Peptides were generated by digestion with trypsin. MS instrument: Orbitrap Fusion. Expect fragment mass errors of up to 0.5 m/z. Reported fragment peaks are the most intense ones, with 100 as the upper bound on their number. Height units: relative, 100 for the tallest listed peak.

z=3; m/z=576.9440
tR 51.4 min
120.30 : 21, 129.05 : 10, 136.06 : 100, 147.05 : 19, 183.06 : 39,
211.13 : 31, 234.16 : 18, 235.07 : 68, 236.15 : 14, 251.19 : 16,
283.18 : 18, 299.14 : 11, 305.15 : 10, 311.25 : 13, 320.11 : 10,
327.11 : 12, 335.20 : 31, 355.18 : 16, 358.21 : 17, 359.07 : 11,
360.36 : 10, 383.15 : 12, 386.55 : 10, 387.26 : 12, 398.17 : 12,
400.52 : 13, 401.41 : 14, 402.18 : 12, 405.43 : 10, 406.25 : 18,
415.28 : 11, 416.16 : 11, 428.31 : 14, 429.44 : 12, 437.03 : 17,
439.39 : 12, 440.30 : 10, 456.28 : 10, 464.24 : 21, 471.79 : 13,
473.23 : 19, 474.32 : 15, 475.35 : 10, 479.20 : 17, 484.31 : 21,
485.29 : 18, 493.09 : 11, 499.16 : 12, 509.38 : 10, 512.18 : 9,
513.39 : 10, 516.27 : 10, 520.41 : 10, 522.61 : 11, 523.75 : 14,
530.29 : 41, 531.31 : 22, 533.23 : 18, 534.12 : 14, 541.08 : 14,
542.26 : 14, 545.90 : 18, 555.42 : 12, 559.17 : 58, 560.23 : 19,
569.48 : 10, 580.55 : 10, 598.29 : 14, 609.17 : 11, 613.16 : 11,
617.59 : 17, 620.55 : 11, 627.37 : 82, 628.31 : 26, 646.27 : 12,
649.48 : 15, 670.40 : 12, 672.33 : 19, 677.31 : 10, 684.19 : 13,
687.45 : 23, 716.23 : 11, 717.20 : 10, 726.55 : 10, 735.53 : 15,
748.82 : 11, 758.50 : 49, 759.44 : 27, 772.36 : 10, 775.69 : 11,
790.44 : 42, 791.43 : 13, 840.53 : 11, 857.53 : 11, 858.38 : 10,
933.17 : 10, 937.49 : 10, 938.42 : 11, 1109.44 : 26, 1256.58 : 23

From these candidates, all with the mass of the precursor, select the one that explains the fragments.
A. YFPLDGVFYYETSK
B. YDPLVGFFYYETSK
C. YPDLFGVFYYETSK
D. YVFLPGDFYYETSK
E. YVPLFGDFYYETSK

Chosen: E (YVPLFGDFYYETSK). Counting the matched b and y ions gives 8 for A, 10 for B, 9 for C, 12 for D and 14 for E.

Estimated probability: 99%
Labelled peaks: imm Y (136.06); y1 (147.05); y2 (234.16); a2 (235.07); y3 (335.20); y4 (464.24); b4 (473.23); y9(2+) (555.42); y5 (627.37); y5+i (628.31); b6 (677.31); y6-H2O (772.36); y6 (790.44); y6+i (791.43); y7 (937.49); y9 (1109.44); y10 (1256.58)